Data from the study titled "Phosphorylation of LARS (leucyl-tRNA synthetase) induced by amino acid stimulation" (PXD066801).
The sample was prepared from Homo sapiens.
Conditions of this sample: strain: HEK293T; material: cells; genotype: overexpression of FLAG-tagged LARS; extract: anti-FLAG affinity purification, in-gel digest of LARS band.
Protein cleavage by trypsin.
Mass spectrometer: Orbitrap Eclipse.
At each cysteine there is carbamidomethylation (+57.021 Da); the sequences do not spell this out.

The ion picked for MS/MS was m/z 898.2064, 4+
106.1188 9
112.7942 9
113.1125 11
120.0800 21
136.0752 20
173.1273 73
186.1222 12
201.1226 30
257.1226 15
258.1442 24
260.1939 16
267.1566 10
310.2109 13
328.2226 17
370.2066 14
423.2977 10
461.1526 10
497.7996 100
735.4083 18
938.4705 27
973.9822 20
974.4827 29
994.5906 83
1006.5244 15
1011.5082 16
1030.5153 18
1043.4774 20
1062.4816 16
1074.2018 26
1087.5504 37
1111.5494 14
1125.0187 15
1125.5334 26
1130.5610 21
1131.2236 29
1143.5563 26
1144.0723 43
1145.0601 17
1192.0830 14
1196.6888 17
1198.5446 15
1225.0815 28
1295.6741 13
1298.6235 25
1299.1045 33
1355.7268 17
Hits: {"SLGLSDEEIVKFSEAEHWLDYFPPLAIQDLK": 0.60, "something unlisted": 0.40}
Fragment annotation:
106.1188 9 none
112.7942 9 none
113.1125 11 none
120.0800 21 imm. F
136.0752 20 imm. Y
173.1273 73 a2
186.1222 12 none
201.1226 30 b2
257.1226 15 none
258.1442 24 b3
260.1939 16 y2
267.1566 10 none
310.2109 13 none
328.2226 17 none
370.2066 14 none
423.2977 10 none
461.1526 10 SDEE internal
497.7996 100 y9 2+
735.4083 18 none
938.4705 27 none
973.9822 20 none
974.4827 29 none
994.5906 83 y9
1006.5244 15 y25 3+
1011.5082 16 none
1030.5153 18 none
1043.4774 20 none
1062.4816 16 none
1074.2018 26 none
1087.5504 37 none
1111.5494 14 y28 3+
1125.0187 15 none
1125.5334 26 none
1130.5610 21 y29 3+
1131.2236 29 none
1143.5563 26 b20 2+
1144.0723 43 none
1145.0601 17 none
1192.0830 14 none
1196.6888 17 none
1198.5446 15 none
1225.0815 28 b21 2+
1295.6741 13 none
1298.6235 25 b22 2+
1299.1045 33 none
1355.7268 17 none